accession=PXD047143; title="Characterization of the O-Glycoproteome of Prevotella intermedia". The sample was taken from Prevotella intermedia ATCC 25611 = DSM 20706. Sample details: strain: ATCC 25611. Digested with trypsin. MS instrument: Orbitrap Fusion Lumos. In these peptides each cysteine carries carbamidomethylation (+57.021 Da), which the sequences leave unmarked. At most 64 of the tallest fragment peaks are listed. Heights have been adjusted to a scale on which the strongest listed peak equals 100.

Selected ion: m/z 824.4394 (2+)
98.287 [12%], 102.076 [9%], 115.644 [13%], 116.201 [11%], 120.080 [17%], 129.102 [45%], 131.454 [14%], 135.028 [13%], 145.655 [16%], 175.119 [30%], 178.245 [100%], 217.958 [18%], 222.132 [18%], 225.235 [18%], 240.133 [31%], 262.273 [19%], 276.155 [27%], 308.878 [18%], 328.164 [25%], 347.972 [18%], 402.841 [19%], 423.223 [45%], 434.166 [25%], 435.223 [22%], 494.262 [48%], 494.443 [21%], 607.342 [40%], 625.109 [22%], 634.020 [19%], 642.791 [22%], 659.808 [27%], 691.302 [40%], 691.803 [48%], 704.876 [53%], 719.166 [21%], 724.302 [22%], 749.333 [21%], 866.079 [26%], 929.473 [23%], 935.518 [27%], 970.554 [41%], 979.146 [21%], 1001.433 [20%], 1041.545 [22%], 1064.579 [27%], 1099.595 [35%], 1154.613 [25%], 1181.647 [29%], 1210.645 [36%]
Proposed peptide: (pyro)-QKPTFQNTILAFEK 99%
PTMs: cyclisation to pyroglutamate on the N-terminus
Bond coverage: 7 of 13
Neutral mass: 1646.864 Da
Residues the ladder does not order: Q1-K2, P3-T4, F5-Q6, N7-I9, E13-K14
Fragment ions:
276.155,y2+
423.223,y3+
494.262,y4+
607.342,y5+
935.518,y8+
1210.645,y10+
704.876,y12++
240.133,b2+
1041.545,b9+
1154.613,b10+
129.102,y1-H2O+
120.080,immonium F